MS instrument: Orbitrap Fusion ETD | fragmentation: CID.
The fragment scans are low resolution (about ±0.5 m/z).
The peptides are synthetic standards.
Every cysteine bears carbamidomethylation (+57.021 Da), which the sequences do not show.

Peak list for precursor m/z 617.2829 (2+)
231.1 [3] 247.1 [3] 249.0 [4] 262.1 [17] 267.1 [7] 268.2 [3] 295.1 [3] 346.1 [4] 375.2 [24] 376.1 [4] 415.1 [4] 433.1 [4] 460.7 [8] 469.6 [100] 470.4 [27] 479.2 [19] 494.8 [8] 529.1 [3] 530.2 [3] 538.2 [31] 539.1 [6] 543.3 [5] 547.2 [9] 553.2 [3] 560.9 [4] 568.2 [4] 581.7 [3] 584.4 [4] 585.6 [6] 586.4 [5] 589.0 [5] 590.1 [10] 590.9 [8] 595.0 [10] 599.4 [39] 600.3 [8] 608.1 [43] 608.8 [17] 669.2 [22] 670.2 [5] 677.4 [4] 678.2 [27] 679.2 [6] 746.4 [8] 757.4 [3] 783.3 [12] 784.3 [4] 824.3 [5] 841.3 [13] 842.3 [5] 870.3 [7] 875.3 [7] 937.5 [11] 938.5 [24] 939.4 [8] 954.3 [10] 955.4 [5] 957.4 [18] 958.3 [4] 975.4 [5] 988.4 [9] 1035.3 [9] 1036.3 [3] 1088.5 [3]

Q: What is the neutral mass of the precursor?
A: A neutral mass of 1232.551 Da follows from (m/z − 1.00728) × 2.

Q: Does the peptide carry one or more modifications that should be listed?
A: No, none.

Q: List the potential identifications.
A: EFSSNMYLSR - 99%

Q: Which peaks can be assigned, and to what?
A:
- 249.0: a2
- 262.1: y2
- 346.1: b3-H2O
- 375.2: y3
- 376.1: y3 isotope
- 433.1: b4-H2O
- 479.2: y8++
- 538.2: y4
- 539.1: y4 isotope
- 547.2: b5-H2O
- 608.1: p-H2O++
- 669.2: y5
- 670.2: y5 isotope
- 678.2: b6-H2O
- 783.3: y6
- 784.3: y6 isotope
- 841.3: b7-H2O
- 870.3: y7
- 954.3: b8-H2O
- 957.4: y8
- 958.3: y8 isotope

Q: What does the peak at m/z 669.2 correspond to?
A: The peak at m/z 669.2 is the ion y5, which here means the last 5 residues (MYLSR), charge 1+.

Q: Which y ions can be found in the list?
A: y2, y3, y4, y5, y6, y7 and y8.